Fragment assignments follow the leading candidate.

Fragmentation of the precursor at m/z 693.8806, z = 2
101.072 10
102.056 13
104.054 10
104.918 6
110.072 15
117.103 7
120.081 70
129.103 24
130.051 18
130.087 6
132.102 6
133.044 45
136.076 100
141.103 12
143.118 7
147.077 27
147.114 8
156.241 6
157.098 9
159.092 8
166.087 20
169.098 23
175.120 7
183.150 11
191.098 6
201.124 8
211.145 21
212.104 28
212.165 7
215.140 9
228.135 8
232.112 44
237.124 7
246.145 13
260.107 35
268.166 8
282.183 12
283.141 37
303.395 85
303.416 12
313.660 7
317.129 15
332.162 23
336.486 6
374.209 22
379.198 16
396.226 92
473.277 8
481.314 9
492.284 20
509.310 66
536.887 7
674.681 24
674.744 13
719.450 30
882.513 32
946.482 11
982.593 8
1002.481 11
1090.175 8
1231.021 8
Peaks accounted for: 147.077 y2 +GA | 246.145 y3 +V | 212.104 b2 +NP | 283.141 b3 +A | 396.226 b4 +L | 509.310 b5 +I | 719.450 b7 +PL | 882.513 b8 +Y | 228.135 y3-H2O | 379.198 b4-NH3 | 492.284 b5-NH3 | 481.314 a5 | 282.183 PAL internal | 317.129 C(cam)VG internal | 374.209 PLY internal | 473.277 PLYV internal | 133.044 Imm-C(cam) | 136.076 Imm-Y
First choice: NPALIPLYVC(cam)VGA [confident, 99%]
Chemical formula: C64H103N15O17S; Calculated monoisotopic mass: 1385.7377 Da; Precursor error: +6.4 ppm; Intensity explained: 47%; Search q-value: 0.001; Protein match: GEO09626p1 (ND-MLRQ, Q8SYJ2); Position in protein: 12-24; Observed mass: 1385.747 Da; Termini: one end was not made by the enzyme

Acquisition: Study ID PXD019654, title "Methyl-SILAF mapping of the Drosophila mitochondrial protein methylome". Organism: Drosophila melanogaster. Enzyme: trypsin. Method used for fragmentation: HCD.